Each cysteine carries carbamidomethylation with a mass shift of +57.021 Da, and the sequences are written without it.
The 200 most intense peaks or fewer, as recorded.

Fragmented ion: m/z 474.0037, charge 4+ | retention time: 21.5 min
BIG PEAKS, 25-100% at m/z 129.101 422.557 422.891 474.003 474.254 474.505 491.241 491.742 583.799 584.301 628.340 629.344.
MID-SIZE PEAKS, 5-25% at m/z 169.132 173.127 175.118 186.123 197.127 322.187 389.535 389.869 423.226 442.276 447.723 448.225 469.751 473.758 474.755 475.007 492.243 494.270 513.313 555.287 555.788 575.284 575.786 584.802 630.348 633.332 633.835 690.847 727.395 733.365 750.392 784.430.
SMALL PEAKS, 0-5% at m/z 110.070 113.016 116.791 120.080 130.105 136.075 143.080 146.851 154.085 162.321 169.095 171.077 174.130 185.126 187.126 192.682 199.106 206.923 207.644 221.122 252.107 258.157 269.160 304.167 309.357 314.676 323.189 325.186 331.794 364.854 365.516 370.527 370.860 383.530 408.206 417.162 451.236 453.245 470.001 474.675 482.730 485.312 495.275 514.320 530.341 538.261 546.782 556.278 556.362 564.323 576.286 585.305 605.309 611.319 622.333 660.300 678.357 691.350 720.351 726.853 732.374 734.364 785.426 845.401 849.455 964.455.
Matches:
1. TRLAADVGKSGTEREFR	firm, 99%
Mods: none
Molecular formula: C79H133N27O27
Calculated mass: 1891.9864 Da
Precursor error: -0.4 ppm
Intensity explained: 79%
Backbone bonds with an ion: 12 of 16
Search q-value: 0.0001
Species: Homo sapiens
Labelled peaks:
120.080,imm F
143.080,int. AA
175.118,y1
186.123,b3^2
258.157,b2
304.167,y4^2
314.676,b6^2
322.187,y2
323.189,y2 isotope
370.527,y9^3
370.860,y9^3 isotope
389.535,y10^3
389.869,y10^3 isotope
422.557,y11^3
422.891,y11^3 isotope
423.226,y11^3 2nd isotope
442.276,b4
447.723,y7^2
448.225,y7^2 isotope
469.751,precursor-NH3^4
470.001,precursor-NH3^4 isotope
474.003,precursor^4
474.254,precursor^4 isotope
474.505,precursor^4 2nd isotope
474.755,precursor^4 3rd isotope
482.730,y8-NH3^2
491.241,y8^2
491.742,y8^2 isotope
492.243,y8^2 2nd isotope
513.313,b5
514.320,b5 isotope
555.287,y9^2
555.788,y9^2 isotope
575.284,y10-NH3^2
575.786,y10-NH3^2 isotope
576.286,y10-NH3^2 2nd isotope
583.799,y10^2
584.301,y10^2 isotope
584.802,y10^2 2nd isotope
585.305,y10^2 3rd isotope
611.319,b6-NH3
628.340,b6
629.344,b6 isotope
630.348,b6 2nd isotope
633.332,y11^2
633.835,y11^2 isotope
690.847,y12^2
691.350,y12^2 isotope
784.430,b8
964.455,y8-NH3

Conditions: Taxonomy: Homo sapiens. Protein digestion was performed with trypsin. The spectra come from Orbitrap Eclipse, and fragmentation was by HCD.